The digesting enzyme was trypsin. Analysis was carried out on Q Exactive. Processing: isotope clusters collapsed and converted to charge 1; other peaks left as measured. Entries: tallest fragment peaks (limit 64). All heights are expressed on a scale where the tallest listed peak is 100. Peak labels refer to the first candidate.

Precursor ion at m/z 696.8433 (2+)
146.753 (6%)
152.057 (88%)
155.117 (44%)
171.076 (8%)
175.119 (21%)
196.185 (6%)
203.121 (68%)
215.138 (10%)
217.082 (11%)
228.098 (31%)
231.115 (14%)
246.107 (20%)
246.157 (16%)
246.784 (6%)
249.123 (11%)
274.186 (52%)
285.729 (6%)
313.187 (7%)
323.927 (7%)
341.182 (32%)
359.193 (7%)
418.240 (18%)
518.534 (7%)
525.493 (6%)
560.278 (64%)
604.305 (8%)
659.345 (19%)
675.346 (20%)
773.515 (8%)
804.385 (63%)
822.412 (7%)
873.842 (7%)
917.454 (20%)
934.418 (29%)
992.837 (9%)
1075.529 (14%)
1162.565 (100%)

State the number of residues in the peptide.
The peptide is 13 residues long.

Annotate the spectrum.
175.119 y1 | 274.186 y2 | 604.305 y5 | 675.346 y6 | 804.385 y7 | 917.454 y8 | 1075.529 y10 | 1162.565 y11 | 231.115 b2 | 203.121 a2 | 215.138 internal TL | 217.082 internal TD | 228.098 internal SGT-H2O | 246.107 internal SGT | 359.193 internal SGTL

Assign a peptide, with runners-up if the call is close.
VMSGTLEANTDVR (almost certain)